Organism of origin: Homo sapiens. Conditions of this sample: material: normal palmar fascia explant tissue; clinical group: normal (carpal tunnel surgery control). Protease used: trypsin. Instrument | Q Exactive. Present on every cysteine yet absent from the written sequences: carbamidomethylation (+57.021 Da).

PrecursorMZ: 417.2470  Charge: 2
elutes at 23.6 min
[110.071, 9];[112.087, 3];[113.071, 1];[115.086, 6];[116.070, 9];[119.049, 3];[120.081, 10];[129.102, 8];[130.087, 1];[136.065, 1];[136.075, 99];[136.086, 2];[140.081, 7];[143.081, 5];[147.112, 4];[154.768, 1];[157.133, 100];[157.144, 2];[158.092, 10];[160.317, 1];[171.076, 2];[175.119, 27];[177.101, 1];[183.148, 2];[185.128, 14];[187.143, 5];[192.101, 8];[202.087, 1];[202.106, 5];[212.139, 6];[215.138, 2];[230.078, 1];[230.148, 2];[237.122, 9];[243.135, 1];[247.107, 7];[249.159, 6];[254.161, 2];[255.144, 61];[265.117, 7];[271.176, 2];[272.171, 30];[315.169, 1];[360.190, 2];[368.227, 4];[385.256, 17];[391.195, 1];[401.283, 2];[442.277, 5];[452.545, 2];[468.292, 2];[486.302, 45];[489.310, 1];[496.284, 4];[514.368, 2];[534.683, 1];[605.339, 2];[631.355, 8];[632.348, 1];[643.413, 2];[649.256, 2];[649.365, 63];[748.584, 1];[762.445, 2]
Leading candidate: ALYTLPR
Reliability: 99%
PTMs: none
Molecular formula: C39H64N10O10
Theoretical neutral mass: 832.4807 Da
Intensity explained: 78%
Backbone bonds with an ion: 6 of 6
Order not fixed by the main ion series: none
Ion assignments:
[110.071, 9] = none;[112.087, 3] = imm(R-NH3);[113.071, 1] = none;[115.086, 6] = none;[116.070, 9] = none;[119.049, 3] = none;[120.081, 10] = none;[129.102, 8] = none;[130.087, 1] = none;[136.065, 1] = none;[136.075, 99] = imm(Y);[136.086, 2] = none;[140.081, 7] = none;[143.081, 5] = none;[147.112, 4] = none;[154.768, 1] = none;[157.133, 100] = a2;[157.144, 2] = none;[158.092, 10] = y1-NH3;[160.317, 1] = none;[171.076, 2] = none;[175.119, 27] = y1;[177.101, 1] = none;[183.148, 2] = none;[185.128, 14] = b2;[187.143, 5] = internal TL-CO;[192.101, 8] = none;[202.087, 1] = none;[202.106, 5] = none;[212.139, 6] = none;[215.138, 2] = internal TL;[230.078, 1] = none;[230.148, 2] = none;[237.122, 9] = internal YT-CO;[243.135, 1] = none;[247.107, 7] = internal YT-H2O;[249.159, 6] = none;[254.161, 2] = y2-H2O;[255.144, 61] = y2-NH3;[265.117, 7] = internal YT;[271.176, 2] = none;[272.171, 30] = y2;[315.169, 1] = none;[360.190, 2] = none;[368.227, 4] = y3-NH3;[385.256, 17] = y3;[391.195, 1] = none;[401.283, 2] = none;[442.277, 5] = none;[452.545, 2] = none;[468.292, 2] = y4-H2O;[486.302, 45] = y4;[489.310, 1] = none;[496.284, 4] = none;[514.368, 2] = none;[534.683, 1] = none;[605.339, 2] = none;[631.355, 8] = y5-H2O;[632.348, 1] = none;[643.413, 2] = none;[649.256, 2] = none;[649.365, 63] = y5;[748.584, 1] = none;[762.445, 2] = y6